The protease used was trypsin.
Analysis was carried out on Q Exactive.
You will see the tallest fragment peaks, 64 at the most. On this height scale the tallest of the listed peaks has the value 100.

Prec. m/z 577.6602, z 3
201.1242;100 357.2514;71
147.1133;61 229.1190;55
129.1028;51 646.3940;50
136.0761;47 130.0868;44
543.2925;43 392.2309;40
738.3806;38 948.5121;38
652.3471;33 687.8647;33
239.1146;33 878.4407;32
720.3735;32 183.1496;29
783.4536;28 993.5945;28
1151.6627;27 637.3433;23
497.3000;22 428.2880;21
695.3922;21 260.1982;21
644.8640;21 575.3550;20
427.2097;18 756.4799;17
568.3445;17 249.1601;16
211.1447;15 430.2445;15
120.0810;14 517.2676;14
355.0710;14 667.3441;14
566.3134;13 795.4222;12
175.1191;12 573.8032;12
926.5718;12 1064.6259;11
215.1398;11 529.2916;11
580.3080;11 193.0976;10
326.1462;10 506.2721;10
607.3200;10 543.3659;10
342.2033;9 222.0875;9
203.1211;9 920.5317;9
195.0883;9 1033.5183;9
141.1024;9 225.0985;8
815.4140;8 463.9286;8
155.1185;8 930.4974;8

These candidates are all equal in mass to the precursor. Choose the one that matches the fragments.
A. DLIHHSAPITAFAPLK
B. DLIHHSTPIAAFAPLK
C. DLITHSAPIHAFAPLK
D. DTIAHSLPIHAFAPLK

C, DLITHSAPIHAFAPLK.

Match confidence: 0.99
Ion assignments:
- 120.0810: imm(F)
- 129.1028: y1-H2O
- 130.0868: y1-NH3
- 147.1133: y1
- 183.1496: int PI-CO
- 201.1242: a2
- 211.1447: int PI
- 215.1398: int IT
- 225.0985: int HS
- 229.1190: b2
- 239.1146: int TH
- 260.1982: y2
- 326.1462: int THS
- 342.2033: b3
- 357.2514: y3
- 392.2309: y7++
- 427.2097: int HAFA
- 428.2880: y4
- 463.9286: y13+++
- 497.3000: y9++
- 543.2925: b10++
- 566.3134: int PIHAF
- 575.3550: y5
- 580.3080: b5
- 637.3433: int PIHAFA
- 644.8640: y12++
- 646.3940: y6
- 652.3471: b12++
- 667.3441: b6
- 687.8647: b13++
- 695.3922: y13++
- 720.3735: b7-H2O
- 738.3806: b7
- 783.4536: y7
- 948.5121: b9
- 993.5945: y9
- 1064.6259: y10
- 1151.6627: y11